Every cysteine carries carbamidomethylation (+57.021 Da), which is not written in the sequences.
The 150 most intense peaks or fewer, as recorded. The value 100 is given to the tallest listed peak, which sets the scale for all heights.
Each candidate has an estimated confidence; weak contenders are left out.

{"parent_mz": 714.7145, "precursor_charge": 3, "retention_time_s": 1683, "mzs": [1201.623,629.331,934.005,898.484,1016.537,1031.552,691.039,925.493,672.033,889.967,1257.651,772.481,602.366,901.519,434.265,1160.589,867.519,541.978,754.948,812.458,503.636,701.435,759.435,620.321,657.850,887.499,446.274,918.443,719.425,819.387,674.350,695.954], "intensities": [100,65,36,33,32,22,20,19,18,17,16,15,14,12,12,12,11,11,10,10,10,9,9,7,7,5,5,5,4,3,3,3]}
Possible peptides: {"AGFAGDDAPRAVFPSVVGRPR": "90%"}
Mods: none | Calculated monoisotopic mass: 2141.1130 Da | Intensity explained: 31% | Bonds covered: 7 of 20 | Neutral mass: 2141.122 Da | Order not fixed by the main ion series: G2-F3, G5-D6, P9-F13, P14-R21
What each peak is: 867.519 -> y8 | 434.265 -> y8^2 | 719.425 -> y13^2 | 754.948 -> y14^2 | 812.458 -> y15^2 | 898.484 -> y17^2 | 934.005 -> y18^2 | 691.039 -> y20^3 | 889.967 -> y17-NH3^2 | 925.493 -> y18-NH3^2
Probably mixed in: AVPEGSQAAESLLR (2+), giving 759.435 -> y7 | 887.499 -> y8 | 1031.552 -> y10 | 1160.589 -> y11 | 1257.651 -> y12

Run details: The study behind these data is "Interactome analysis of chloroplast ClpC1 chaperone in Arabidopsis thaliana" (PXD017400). Origin (species): Arabidopsis thaliana. Experimental condition: material: rosette leaf, StrepTactin affinity eluate. Enzyme used for proteolysis: trypsin. The instrument in this experiment was Q Exactive.